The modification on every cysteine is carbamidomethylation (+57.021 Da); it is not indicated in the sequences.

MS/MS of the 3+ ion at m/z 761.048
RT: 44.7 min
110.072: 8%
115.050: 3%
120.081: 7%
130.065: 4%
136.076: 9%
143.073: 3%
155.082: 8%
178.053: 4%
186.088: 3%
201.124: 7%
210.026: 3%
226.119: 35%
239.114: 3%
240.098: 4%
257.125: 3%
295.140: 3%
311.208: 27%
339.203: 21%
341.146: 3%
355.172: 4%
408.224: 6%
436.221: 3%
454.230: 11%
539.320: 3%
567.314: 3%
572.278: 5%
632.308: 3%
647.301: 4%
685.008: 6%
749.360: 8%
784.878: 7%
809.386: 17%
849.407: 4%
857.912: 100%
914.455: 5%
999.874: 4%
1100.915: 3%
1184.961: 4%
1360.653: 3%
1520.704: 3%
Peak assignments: 355.172: y3, 1520.704: y14, 809.386: y15^2+, 857.912: y16^2+, 914.455: y17^2+, 685.008: y20^3+, 454.230: b5, 567.314: b6, 849.407: y16-NH3^2+, 436.221: b5-H2O, 201.124: a2, 539.320: a6, 155.082: int. PG, 226.119: int. PGA, 339.203: int. LPGA, 110.072: H immonium
Call: DLPGAIPPPMSAAHQLQAMHAQ
Assignment confidence: 60%
Also possible: other (prob. 40%)

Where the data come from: Material from Homo sapiens was analysed. Sample conditions: strain: U2OS; material: cells; method: Q Exactive HF; fraction: F5. Fragmentation was carried out by HCD.